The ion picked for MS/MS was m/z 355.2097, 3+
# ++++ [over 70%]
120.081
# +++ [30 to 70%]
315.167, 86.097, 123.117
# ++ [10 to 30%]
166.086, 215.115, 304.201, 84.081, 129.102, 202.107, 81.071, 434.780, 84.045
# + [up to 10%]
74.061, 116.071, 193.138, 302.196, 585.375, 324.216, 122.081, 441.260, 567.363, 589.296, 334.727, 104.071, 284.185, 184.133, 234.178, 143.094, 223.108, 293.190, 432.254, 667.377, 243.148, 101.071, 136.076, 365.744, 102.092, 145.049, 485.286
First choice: KEKLLTQGF
Probability correct: 90%
Also possible: nothing close
Chemical formula: C49H82N12O14
Theoretical neutral mass: 1062.6073 Da
Error: -0.1 ppm
Cleavages seen: 2 of 8
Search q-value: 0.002
Neutral mass: 1062.607 Da
Order not fixed by the main ion series: K1-Q7
Ion assignments:
* 166.086 = y1
* 223.108 = y2
* 441.260 = b8-NH3++
* 74.061 = immonium T
* 84.045 = immonium E-H2O
* 84.081 = immonium K-NH3
* 86.097 = immonium L/I
* 101.071 = immonium Q
* 120.081 = immonium F

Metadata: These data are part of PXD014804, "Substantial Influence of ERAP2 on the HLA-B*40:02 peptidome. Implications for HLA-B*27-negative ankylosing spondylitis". Organism: Homo sapiens. The sample: strain: HMy2.C1R transfected with HLA-B*40:02; material: B lymphoblastoid cells; extract: HLA class I-bound peptides (W6/32 immunoaffinity, acid elution). Was there a digestion step? No, the peptides were measured without protease treatment. Mass spectrometer: Q Exactive. Fragmentation method: HCD.